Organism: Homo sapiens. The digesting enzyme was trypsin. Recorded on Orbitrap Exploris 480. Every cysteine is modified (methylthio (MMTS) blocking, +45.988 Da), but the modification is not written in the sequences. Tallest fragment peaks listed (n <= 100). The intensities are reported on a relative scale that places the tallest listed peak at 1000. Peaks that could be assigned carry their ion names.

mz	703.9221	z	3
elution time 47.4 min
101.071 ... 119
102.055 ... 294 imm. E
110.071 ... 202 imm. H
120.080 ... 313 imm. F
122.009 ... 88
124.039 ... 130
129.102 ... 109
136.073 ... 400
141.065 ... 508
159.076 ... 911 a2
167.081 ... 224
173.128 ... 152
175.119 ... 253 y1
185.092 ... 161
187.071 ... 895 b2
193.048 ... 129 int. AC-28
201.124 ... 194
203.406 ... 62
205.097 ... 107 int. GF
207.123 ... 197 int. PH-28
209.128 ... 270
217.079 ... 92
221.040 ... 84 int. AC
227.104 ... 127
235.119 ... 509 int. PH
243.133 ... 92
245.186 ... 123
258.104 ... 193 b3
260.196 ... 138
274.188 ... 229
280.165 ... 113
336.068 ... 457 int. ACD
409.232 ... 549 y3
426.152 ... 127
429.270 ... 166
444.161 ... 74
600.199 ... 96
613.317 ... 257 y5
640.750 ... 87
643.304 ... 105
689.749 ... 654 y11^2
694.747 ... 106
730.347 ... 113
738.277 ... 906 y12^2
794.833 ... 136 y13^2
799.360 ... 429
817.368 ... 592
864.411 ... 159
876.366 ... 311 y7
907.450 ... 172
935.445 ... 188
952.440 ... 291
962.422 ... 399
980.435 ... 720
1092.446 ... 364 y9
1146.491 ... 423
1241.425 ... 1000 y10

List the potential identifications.
GEACDIPHCTDNCGFPHR
Posterior probability: 0.99

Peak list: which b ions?
b2 and b3.